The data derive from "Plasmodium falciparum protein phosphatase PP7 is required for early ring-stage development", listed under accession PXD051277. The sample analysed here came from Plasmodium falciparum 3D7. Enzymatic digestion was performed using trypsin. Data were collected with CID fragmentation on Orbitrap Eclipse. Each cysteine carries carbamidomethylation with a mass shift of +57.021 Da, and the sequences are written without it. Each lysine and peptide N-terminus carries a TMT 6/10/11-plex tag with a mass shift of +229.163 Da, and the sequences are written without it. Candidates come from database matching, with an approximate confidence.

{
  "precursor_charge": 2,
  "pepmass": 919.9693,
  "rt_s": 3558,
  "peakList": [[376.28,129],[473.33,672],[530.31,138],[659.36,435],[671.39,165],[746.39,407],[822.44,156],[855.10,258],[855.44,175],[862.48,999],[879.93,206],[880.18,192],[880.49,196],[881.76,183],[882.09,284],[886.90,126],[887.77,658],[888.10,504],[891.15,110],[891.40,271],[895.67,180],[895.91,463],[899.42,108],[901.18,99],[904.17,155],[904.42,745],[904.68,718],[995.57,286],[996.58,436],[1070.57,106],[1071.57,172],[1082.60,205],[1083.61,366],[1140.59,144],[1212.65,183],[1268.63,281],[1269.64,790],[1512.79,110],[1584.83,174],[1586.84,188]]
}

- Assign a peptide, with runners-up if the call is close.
  #1 SNVESPNIS[Phospho]EPK - secure, 99%

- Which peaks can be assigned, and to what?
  {"376.28": "y1+", "473.33": "y2+", "530.31": "b3+", "659.36": "b4+", "746.39": "b5+", "1070.57": "b8+", "671.39": "y4-H3PO4+", "995.57": "y7-H3PO4+", "1082.60": "y8-H3PO4+", "1268.63": "b10-H3PO4+"}

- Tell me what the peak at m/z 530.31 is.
  m/z 530.31 represents b3+, namely the first 3 residues (SNV), charge 1+.